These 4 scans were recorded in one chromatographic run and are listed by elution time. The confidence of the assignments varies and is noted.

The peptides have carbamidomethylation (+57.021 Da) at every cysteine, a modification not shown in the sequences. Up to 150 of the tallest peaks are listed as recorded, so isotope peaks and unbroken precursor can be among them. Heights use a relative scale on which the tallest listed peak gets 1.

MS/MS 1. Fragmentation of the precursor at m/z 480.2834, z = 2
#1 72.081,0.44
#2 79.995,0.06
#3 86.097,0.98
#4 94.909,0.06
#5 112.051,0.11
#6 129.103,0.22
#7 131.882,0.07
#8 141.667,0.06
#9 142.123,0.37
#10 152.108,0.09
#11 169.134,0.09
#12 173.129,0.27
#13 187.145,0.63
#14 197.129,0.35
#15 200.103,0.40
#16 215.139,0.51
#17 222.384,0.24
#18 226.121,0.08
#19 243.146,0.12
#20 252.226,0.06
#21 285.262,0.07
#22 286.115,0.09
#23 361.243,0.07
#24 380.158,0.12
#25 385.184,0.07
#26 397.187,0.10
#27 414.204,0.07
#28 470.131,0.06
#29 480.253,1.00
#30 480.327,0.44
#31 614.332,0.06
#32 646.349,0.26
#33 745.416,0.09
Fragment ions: none
Assignment: not identified

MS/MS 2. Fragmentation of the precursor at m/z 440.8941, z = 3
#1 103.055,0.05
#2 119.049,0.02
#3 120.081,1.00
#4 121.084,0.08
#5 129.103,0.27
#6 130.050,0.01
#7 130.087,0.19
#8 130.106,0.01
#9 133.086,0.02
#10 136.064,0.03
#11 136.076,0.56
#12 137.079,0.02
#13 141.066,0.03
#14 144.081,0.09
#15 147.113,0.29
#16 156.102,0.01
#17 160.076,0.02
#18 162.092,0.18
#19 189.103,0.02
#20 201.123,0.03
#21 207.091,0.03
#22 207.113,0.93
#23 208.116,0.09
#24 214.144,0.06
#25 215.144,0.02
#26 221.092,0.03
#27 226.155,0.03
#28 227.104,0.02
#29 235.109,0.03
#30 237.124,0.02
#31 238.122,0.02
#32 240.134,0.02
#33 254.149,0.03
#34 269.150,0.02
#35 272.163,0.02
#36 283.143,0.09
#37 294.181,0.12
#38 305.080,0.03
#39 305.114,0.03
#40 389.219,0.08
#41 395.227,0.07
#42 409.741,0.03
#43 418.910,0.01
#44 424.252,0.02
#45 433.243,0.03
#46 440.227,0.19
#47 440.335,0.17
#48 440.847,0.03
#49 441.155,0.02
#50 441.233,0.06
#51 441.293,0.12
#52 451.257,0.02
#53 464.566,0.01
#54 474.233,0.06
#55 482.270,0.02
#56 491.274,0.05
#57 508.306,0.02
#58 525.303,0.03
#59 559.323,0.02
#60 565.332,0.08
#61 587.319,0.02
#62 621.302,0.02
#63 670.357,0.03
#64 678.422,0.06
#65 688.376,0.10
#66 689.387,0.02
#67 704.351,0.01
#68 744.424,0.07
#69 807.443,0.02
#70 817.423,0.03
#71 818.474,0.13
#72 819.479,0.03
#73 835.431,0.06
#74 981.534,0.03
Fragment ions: none
Assignment: unassigned

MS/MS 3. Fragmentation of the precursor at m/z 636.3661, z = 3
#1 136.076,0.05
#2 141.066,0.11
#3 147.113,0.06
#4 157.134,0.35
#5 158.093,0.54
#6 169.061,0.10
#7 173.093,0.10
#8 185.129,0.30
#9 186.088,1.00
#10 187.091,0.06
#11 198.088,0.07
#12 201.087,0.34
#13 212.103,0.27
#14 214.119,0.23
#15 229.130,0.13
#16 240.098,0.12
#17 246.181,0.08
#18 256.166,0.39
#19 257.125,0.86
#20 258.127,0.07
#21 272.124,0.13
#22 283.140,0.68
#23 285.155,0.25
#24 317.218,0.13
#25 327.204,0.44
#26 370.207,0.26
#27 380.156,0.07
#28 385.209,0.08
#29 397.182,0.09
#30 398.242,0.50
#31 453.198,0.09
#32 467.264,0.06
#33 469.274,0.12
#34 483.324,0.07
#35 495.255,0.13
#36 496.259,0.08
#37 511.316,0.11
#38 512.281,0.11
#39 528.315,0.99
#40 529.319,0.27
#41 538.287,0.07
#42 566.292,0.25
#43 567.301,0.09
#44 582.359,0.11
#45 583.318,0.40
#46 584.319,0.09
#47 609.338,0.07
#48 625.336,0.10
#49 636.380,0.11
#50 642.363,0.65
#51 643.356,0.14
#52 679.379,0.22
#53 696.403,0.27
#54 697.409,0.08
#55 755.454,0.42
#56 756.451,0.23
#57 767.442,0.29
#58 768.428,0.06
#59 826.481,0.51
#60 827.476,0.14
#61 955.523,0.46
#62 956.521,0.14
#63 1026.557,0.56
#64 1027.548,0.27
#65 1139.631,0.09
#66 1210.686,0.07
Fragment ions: none
Assignment: unassigned

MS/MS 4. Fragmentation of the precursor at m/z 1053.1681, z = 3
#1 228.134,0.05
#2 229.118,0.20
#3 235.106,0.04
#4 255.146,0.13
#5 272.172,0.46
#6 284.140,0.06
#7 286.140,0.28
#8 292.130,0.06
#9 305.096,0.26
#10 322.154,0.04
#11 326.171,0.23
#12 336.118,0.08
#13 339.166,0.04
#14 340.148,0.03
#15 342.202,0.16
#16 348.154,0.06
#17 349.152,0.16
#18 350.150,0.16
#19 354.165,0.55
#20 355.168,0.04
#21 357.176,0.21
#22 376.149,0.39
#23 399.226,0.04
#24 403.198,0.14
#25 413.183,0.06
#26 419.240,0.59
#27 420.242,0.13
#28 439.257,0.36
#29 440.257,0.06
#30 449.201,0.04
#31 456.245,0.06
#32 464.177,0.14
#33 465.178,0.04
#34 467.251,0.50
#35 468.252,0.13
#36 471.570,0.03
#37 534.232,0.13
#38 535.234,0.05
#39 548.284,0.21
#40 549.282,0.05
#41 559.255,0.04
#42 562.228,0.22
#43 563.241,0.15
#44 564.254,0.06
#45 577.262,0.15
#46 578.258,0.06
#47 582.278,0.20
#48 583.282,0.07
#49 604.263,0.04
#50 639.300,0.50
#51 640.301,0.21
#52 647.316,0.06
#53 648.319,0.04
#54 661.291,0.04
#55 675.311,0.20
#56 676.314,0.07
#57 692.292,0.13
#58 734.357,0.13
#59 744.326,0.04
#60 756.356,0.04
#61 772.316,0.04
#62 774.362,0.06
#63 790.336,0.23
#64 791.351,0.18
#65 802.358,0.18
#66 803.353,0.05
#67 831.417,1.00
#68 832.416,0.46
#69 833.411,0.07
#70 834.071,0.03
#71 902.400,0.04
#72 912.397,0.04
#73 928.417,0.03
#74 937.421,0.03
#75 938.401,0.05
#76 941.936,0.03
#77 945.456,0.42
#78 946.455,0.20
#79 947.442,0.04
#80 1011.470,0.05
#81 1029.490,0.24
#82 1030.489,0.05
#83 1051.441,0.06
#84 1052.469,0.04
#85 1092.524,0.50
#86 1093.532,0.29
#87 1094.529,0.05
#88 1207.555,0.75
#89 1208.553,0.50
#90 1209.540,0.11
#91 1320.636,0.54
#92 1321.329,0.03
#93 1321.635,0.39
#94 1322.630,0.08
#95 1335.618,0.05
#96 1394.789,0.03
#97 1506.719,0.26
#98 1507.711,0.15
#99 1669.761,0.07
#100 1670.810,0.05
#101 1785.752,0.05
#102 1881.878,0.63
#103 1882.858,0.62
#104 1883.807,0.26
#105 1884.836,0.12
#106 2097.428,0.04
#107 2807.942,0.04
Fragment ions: none
Assignment: unknown

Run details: Biological source: Sordaria macrospora. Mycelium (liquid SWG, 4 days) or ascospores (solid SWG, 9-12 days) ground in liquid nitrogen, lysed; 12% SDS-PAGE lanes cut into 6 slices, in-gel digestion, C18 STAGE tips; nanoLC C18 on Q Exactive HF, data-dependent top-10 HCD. Recorded for this sample: genotype: wild type; medium: SWG medium. Digest: trypsin. MS2 spectra: HCD, acquired on Q Exactive HF.